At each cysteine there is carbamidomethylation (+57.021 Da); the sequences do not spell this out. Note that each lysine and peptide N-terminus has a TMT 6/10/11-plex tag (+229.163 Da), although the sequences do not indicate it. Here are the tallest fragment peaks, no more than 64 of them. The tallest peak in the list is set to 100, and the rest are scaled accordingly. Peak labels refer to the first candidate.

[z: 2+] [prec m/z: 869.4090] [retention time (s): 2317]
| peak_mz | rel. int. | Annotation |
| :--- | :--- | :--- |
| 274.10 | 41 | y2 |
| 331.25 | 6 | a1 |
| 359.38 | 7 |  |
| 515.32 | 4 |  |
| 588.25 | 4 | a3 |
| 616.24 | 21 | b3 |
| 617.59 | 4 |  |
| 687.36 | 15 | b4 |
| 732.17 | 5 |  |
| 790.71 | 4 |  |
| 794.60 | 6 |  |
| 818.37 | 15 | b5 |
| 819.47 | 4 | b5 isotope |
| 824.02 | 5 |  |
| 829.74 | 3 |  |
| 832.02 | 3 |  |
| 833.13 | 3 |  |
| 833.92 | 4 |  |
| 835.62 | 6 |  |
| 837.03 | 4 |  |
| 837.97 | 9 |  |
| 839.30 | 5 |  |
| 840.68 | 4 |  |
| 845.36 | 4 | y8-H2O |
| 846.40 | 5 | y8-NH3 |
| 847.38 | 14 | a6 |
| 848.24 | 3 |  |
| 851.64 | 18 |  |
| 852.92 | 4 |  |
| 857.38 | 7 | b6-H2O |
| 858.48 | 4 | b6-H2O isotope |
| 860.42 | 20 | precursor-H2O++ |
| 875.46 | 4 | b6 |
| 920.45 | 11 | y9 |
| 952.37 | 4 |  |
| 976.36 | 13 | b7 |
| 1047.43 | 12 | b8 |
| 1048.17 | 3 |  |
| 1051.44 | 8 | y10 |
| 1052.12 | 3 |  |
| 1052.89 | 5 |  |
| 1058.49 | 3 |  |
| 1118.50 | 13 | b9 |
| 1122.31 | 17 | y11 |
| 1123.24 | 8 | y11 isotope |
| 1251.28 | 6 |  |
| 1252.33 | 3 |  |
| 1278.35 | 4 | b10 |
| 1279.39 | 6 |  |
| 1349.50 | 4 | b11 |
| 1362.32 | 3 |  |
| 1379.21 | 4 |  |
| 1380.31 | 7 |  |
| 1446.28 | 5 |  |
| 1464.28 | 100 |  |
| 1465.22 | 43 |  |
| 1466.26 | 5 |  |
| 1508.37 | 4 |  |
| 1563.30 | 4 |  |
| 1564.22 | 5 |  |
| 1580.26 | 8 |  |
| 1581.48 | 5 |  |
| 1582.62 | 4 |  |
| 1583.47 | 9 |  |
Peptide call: EQEAMGTAACADVR (confidence 99%)
Mods: only the fixed ones; Formula: C66[13C]4H117N20[15N]O26S2; Theoretical neutral mass: 1736.8025 Da; Intensity explained: 43%; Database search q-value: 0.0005; Source protein: Vacuolar protein sorting-associated protein 52 homolog (Vps52, Q8C754); Location: 211-224; Organism: Mus musculus; Observed mass: 1736.803 Da; Stretches of unproven order: E1-E3, V13-R14

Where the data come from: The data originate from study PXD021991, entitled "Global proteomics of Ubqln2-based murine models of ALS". The study covers Homo sapiens and Mus musculus. Sample details: material: hippocampus; tmt channels: Ubqln2 knockout and wild type littermates mixed; method: TMT10-plex SPS-MS3, Orbitrap Fusion; fraction: 4. Cleaved with trypsin. For these spectra the fragmentation method was CID. Expect fragment mass errors of up to 0.5 m/z.